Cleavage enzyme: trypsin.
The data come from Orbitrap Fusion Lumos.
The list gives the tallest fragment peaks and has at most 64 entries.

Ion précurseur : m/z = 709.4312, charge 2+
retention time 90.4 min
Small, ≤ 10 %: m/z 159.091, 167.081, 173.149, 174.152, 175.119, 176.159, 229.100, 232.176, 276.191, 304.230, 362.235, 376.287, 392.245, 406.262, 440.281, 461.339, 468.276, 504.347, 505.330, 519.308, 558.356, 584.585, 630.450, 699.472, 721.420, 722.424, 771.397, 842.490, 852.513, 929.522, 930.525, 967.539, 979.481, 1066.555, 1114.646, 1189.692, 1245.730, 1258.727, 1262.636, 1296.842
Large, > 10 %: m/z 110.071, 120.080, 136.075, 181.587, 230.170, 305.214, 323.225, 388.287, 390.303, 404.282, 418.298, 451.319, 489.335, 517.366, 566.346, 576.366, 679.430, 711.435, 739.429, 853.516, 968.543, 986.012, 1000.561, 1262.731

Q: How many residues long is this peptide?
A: 7 residues.

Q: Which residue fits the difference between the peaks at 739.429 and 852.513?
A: That is a gap of 113.084, so it matches leucine or isoleucine (L/I) (residue mass 113.084).

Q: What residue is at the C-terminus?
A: Lysine, i.e. K.

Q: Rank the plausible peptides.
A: {"[TMTpro]-LASYLDK[TMTpro]": "99%"}

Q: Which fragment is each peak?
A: imm. Y at 136.075, whole tag at 305.214, a1 at 390.303, b1 at 418.298, y1 at 451.319, a2 at 461.339, b2 at 489.335, b3-H2O at 558.356, y2 at 566.346, b3 at 576.366, y3 at 679.430, a4 at 711.435, b4-H2O at 721.420, b4 at 739.429, y4 at 842.490, b5 at 852.513, y5 at 929.522, b6 at 967.539, y6 at 1000.561

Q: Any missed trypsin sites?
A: Zero.

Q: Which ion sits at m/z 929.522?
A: The ion observed at m/z 929.522 is y5. It represents the last 5 residues (SYLDK), charge 1+.

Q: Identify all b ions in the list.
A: b1, b2, b3, b4, b5 and b6.